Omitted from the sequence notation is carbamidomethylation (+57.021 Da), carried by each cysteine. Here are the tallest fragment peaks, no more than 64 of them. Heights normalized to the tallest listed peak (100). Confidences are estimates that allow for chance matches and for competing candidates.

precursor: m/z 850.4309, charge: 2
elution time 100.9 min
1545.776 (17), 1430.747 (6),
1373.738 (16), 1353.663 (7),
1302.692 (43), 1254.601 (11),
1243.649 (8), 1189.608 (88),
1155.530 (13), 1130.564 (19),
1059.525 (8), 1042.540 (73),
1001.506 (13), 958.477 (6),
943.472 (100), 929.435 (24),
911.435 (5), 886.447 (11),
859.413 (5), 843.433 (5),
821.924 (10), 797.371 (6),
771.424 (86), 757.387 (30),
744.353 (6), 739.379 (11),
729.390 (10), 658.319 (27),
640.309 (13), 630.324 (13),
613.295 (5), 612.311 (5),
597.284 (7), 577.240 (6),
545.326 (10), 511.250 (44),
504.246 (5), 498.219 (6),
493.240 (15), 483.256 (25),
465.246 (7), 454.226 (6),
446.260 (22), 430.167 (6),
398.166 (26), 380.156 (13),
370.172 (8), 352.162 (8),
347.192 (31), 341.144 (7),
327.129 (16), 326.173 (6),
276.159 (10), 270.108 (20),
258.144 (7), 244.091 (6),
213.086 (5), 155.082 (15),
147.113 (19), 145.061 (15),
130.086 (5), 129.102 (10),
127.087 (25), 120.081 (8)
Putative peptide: GPN(+0.98)GALFVGDPEVVAEK
Estimated probability: 99%
PTMs: deamidation on N3
Calculated mass: 1698.8465 Da
Error: +0.5 ppm
Share of listed intensity explained: 87%
Bond coverage: 15 of 16
Matched peaks: imm(F) at 120.08, a2 at 127.09, y1-H2O at 129.10, y1-NH3 at 130.09, y1 at 147.11, b2 at 155.08, PN(+0.98) internal at 213.09, N(+0.98)GA internal at 244.09, y2-H2O at 258.14, b3 at 270.11, y2 at 276.16, PEV internal at 326.17, b4 at 327.13, PN(+0.98)GA internal at 341.14, y3 at 347.19, a5 at 370.17, b5-H2O at 380.16, b5 at 398.17, y4 at 446.26, PN(+0.98)GAL internal at 454.23, a6 at 483.26, b6-H2O at 493.24, b6 at 511.25, y5 at 545.33, a7 at 630.32, b7-H2O at 640.31, b7 at 658.32, a8 at 729.39, b8-H2O at 739.38, b8 at 757.39, y7 at 771.42, y16++ at 821.92, y8 at 886.45, b10 at 929.44, y9 at 943.47, y10 at 1042.54, b12 at 1155.53, y11 at 1189.61, b13 at 1254.60, y12 at 1302.69, b14 at 1353.66, y13 at 1373.74, y14 at 1430.75, y15 at 1545.78

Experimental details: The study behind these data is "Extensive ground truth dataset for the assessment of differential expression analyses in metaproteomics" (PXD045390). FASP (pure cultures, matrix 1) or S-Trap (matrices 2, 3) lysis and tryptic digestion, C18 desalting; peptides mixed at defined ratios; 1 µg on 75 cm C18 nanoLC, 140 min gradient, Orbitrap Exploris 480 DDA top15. Digestion enzyme: trypsin. Instrument = Orbitrap Exploris 480; fragmentation = HCD.